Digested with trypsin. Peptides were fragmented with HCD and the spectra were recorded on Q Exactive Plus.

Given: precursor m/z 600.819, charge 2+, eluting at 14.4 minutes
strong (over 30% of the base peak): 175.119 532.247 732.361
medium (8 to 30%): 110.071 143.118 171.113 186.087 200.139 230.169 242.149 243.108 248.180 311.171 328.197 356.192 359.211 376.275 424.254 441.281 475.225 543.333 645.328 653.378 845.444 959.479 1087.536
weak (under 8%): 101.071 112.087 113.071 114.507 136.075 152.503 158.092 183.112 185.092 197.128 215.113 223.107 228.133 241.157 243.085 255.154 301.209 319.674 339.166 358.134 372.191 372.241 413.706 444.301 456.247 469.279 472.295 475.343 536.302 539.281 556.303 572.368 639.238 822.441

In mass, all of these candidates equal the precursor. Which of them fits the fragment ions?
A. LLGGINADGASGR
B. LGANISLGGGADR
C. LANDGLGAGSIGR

B; LGANISLGGGADR. Number of matched b and y ions: 2 for A, 13 for B and 2 for C.

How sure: 0.99
Assigned peaks: 175.12 = y1, 475.23 = y5, 532.25 = y6, 645.33 = y7, 732.36 = y8, 845.44 = y9, 959.48 = y10, 1087.54 = y12, 171.11 = b2, 242.15 = b3, 356.19 = b4, 469.28 = b5, 556.30 = b6, 158.09 = y1-17, 339.17 = b4-17, 539.28 = b6-17, 822.44 = b10-18, 143.12 = a2, 328.20 = a4, 441.28 = a5, 186.09 = int. AN, 200.14 = int. NI-28, 228.13 = int. NI, 243.11 = int. GAN, 112.09 = imm. R-17